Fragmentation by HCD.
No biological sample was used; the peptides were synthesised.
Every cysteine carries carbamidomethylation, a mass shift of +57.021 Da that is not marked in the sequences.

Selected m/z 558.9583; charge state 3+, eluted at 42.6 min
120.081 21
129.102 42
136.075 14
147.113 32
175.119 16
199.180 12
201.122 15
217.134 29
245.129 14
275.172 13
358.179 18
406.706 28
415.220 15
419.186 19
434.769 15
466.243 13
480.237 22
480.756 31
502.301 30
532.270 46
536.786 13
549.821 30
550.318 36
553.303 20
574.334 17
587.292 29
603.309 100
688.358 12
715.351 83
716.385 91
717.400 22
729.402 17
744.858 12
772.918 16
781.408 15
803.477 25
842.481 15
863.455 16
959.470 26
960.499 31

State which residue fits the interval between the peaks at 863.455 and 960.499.
The gap is 97.044, which matches proline (P), residue mass 97.053.

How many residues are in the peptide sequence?
14 amino acid residues.

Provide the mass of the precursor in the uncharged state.
Taking the proton mass 1.00728 off the m/z and then multiplying by 3 gives 1673.853 Da.

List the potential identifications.
1. ARFPDQPFIALEDR, probability 99%

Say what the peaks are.
175.119 [y1+], 419.186 [y3+], 532.270 [y4+], 603.309 [y5+], 716.385 [y6+], 863.455 [y7+], 960.499 [y8+], 480.756 [y8++], 587.292 [b5+], 715.351 [b6+], 358.179 [b6++], 406.706 [b7++], 959.470 [b8+], 480.237 [b8++], 536.786 [b9++], 217.134 [internal-FP-CO], 245.129 [internal-FP], 120.081 [imm. F]

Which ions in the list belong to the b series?
b5, b6, b7, b8 and b9.

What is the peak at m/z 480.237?
Assignment for m/z 480.237: b8++, i.e. the first 8 residues (ARFPDQPF), charge 2+.